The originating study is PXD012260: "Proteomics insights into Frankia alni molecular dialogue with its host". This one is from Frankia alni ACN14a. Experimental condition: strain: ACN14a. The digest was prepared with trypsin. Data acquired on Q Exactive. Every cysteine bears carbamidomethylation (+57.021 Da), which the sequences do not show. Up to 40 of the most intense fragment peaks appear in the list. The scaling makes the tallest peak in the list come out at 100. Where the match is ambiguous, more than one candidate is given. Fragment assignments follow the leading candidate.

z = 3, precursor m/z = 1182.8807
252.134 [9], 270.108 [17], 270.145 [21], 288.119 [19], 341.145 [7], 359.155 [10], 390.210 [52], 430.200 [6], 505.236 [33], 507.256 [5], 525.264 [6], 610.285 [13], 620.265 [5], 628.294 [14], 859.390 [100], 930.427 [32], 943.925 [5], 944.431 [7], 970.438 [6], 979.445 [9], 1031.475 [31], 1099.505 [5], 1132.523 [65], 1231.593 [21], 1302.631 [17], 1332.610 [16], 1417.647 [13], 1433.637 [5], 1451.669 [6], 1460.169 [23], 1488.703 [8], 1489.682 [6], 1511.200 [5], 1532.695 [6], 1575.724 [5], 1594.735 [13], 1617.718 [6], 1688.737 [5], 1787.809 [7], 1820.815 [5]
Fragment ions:
  390.210 y4
  505.236 y5
  620.265 y6
  859.390 y9
  430.200 y9^2
  930.427 y10
  1031.475 y11
  1132.523 y12
  1231.593 y13
  1302.631 y14
  1417.647 y15
  1488.703 y16
  1575.724 y17
  1820.815 y20
  1332.610 y29^2
  1460.169 y32^2
  1594.735 y35^2
  288.119 b3
  359.155 b4
  628.294 b7
  1451.669 y32-NH3^2
  270.108 b3-H2O
  341.145 b4-H2O
  610.285 b7-H2O
  252.134 int PAT-H2O
  270.145 int PAT
  525.264 int PATPAS
Peptide call: ESAAPATPASPPHESGPAAGTSSADAVTTAPAADN[Deamidated]GSAR (high, 90%)
Mods: deamidation on N35 | Chemical formula: C145H228N44O60 | Error: +1.7 ppm | Share of listed intensity explained: 88% | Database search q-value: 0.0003 | Taxon: Frankia alni | Observed mass: 3545.620 Da